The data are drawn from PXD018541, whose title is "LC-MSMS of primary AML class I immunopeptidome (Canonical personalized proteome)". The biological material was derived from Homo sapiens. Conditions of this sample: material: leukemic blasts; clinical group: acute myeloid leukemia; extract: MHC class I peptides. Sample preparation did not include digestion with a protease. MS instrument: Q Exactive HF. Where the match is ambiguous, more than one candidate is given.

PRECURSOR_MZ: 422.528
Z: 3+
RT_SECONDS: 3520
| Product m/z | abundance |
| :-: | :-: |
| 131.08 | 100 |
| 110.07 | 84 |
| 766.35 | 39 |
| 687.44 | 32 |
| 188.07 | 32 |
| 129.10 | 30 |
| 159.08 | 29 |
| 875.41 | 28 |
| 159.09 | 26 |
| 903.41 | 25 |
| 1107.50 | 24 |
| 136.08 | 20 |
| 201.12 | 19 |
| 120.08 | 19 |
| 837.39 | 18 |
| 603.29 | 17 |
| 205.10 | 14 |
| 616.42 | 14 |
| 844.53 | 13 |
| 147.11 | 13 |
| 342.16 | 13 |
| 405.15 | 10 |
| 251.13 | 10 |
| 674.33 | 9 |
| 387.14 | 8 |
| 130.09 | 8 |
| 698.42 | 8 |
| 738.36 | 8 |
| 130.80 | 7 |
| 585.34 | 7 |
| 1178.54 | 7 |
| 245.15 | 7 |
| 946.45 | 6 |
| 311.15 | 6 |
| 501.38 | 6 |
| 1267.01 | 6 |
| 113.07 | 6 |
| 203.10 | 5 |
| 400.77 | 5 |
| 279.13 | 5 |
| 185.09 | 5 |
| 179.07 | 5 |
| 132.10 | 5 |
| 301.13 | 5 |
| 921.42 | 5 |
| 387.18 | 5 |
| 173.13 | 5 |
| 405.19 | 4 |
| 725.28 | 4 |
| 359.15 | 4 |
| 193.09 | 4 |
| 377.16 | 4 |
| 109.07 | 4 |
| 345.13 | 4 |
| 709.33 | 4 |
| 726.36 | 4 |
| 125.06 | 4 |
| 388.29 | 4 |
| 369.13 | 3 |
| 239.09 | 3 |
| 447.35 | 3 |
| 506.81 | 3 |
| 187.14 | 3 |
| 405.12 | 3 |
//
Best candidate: SAGPRYEYHW (good, 90%)
PTMs: none
Elemental formula: C59H76N16O16
Bonds covered: 4 of 9
Source protein: MOB kinase activator 1A (MOB1A, Q9H8S9)
Position in protein: 88-97
Species: Homo sapiens
Neutral mass: 1264.562 Da
Order taken from the database: G3-Y8
Ion assignments:
y1: 205.10
y2: 342.16
y8: 1107.50
y9: 1178.54
b2: 159.08
a2: 131.08
internal-PRYEY: 709.33
imm(H): 110.07
imm(Y): 136.08
imm(W): 159.09